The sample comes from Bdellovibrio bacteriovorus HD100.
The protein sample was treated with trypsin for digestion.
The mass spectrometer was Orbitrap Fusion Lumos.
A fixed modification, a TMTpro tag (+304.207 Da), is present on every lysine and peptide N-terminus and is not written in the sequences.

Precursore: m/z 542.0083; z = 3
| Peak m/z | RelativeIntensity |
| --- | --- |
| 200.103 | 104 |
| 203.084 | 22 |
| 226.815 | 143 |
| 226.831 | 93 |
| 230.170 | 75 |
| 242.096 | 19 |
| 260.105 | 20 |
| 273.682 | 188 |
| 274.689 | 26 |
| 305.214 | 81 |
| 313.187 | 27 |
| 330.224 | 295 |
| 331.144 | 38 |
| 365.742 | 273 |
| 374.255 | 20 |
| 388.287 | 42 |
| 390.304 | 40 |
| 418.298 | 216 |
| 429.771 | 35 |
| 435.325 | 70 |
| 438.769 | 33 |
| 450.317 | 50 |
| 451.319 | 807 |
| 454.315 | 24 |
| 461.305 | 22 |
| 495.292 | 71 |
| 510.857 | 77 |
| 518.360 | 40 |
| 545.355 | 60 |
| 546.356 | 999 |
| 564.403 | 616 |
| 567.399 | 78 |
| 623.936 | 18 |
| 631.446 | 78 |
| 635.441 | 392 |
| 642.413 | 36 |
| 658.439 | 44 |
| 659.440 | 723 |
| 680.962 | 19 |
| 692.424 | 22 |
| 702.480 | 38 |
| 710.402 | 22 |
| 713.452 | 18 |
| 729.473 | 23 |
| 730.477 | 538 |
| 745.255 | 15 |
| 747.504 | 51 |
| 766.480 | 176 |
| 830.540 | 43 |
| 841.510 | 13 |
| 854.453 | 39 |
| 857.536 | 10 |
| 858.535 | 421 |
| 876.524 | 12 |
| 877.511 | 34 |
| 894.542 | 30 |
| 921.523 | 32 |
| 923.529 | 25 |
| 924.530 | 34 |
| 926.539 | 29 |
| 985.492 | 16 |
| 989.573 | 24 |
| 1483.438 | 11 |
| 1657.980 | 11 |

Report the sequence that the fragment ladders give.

Precursor neutral mass is 1623.003 Da (m/z 542.0083, charge state 3+).

Take water plus a proton (19.018) as the start and read the y series from the C-terminus:
y1 451.319: +432.301 = K(+304.21)
y2 564.403: +113.084 = L/I
y3 635.441: +71.038 = A
y4 766.480: +131.039 = M
y5 894.542: +128.062 = Q
Interval from the last y ion to the full peptide (MH+): 729.47 = a gap, left open

b series from the N-terminal end, starting value H+ (1.007):
b1 418.298: +417.291 = L/I with the terminal +304.21
b2 546.356: +128.058 = Q
b3 659.440: +113.084 = L/I
b4 730.477: +71.037 = A
b5 858.535: +128.058 = Q
b6 989.573: +131.038 = M
Whole peptide (MH+, less water) minus the last b ion: 616.43 = a gap, left open

Peptide match LQLAQMALK; calc. mass 1623.004 Da. Note that the steps do not separate L from I.

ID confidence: 99%
Peaks accounted for: b2 546.356 | y1 451.319 | b3 659.440 | y2 564.403 | b4 730.477 | b5 858.535 | y3 635.441 | b1 418.298 | y4 766.480 | int AQ 200.103 | tag ion 305.214 | a3 631.446 | a5 830.540 | a2 518.360 | a1 390.304 | a4 702.480 | int AQM 331.144 | b3-NH3 642.413 | y5-NH3 877.511 | y5 894.542 | int QLA 313.187 | b6 989.573 | int MA 203.084 | int QM 260.105 | b4-NH3 713.452 | b5-NH3 841.510